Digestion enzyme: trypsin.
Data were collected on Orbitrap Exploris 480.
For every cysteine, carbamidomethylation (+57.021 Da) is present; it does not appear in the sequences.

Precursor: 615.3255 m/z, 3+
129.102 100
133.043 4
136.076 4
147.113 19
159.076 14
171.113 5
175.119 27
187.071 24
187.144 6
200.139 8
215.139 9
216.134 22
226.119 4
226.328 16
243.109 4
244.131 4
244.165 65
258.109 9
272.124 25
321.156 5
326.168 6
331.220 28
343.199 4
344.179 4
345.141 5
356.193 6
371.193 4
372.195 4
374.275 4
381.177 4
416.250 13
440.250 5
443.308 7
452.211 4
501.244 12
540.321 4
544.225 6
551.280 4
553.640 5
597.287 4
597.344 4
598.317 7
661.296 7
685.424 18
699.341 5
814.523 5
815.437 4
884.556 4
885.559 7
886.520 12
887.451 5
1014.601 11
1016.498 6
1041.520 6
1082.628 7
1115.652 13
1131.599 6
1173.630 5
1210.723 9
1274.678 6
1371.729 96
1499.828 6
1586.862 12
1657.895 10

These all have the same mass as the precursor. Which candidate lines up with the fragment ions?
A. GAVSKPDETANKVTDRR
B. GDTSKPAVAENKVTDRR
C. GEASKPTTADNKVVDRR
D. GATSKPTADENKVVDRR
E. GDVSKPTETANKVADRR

C, namely GEASKPTTADNKVVDRR. Count of matched b and y ions: 3 for A, 2 for B, 12 for C, 3 for D and 4 for E.

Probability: 0.99
Identified fragments: 1371.729 -> y12 | 331.220 -> y2 | 175.119 -> y1 | 187.071 -> b2 | 159.076 -> a2 | 886.520 -> y7 | 1586.862 -> y14 | 1657.895 -> y15 | 258.109 -> b3 | 1274.678 -> y11 | 1499.828 -> y13 | 1173.630 -> y10 | 345.141 -> b4 | 371.193 -> int PTTA
Probably co-isolated: LTEAKPVDKVK/2 at m/z 614.37, with 147.113 -> y1 | 215.139 -> b2 | 344.179 -> b3 | 374.275 -> y3 | 685.424 -> y6 | 884.556 -> y8